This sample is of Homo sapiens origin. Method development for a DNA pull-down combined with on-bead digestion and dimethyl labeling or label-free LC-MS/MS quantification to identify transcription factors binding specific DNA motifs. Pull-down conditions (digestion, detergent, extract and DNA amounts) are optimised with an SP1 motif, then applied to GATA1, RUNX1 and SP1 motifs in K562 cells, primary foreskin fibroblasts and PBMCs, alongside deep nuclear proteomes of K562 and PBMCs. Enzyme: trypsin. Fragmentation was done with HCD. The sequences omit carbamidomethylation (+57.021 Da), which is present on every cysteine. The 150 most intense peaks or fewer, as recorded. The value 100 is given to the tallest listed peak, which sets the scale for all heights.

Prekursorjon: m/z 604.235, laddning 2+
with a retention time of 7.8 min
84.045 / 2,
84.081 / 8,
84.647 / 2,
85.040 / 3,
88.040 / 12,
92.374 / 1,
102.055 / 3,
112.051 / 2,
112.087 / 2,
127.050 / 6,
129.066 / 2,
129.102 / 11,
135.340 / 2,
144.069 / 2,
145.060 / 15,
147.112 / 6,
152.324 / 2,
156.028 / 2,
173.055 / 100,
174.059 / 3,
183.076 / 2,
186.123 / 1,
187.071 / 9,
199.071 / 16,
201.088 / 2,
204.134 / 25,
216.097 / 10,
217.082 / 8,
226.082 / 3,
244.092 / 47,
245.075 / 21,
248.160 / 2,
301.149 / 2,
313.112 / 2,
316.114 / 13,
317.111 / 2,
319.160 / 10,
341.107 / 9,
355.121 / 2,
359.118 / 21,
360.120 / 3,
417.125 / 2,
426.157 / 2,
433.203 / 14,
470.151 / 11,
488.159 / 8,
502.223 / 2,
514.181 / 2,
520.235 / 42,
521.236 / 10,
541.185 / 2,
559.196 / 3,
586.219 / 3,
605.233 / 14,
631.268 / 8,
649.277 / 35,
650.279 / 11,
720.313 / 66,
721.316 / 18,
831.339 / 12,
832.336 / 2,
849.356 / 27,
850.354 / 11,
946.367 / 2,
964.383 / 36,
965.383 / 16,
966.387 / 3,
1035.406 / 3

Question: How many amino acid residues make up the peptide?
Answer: Number of residues: 12.

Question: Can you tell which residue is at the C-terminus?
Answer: K, lysine.

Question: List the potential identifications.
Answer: DGADEAESNDGK
Conf.: 0.90

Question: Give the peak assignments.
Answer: 147.112 -> y1; 204.134 -> y2; 319.160 -> y3; 433.203 -> y4; 520.235 -> y5; 649.277 -> y6; 720.313 -> y7; 849.356 -> y8; 964.383 -> y9; 173.055 -> b2; 244.092 -> b3; 359.118 -> b4; 488.159 -> b5; 559.196 -> b6; 129.102 -> y1-H2O; 186.123 -> y2-H2O; 301.149 -> y3-H2O; 502.223 -> y5-H2O; 631.268 -> y6-H2O; 831.339 -> y8-H2O; 946.367 -> y9-H2O; 226.082 -> b3-H2O; 341.107 -> b4-H2O; 470.151 -> b5-H2O; 541.185 -> b6-H2O; 88.040 -> a1; 145.060 -> a2; 216.097 -> a3; 129.066 -> GA internal; 183.076 -> EA-H2O internal; 187.071 -> AD internal; 199.071 -> ES-H2O internal; 201.088 -> EA internal; 217.082 -> ES internal; 245.075 -> DE internal; 316.114 -> ADE internal; 317.111 -> SND internal; 84.045 -> Imm-E-H2O; 84.081 -> Imm-K-NH3; 102.055 -> Imm-E; 174.059 -> b2 M+1; 360.120 -> b4 M+1; 521.236 -> y5 M+1; 650.279 -> y6 M+1; 721.316 -> y7 M+1; 832.336 -> y8-H2O M+1; 850.354 -> y8 M+1; 965.383 -> y9 M+1; 966.387 -> y9 M+2

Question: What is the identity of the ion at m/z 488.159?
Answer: The annotation at m/z 488.159 is b5, which stands for the first 5 residues (DGADE), charge 1+.

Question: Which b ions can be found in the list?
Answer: b2, b3, b4, b5 and b6.

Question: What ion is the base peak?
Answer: Peak m/z 173.055 -> b2: the first 2 residues (DG), charge 1+.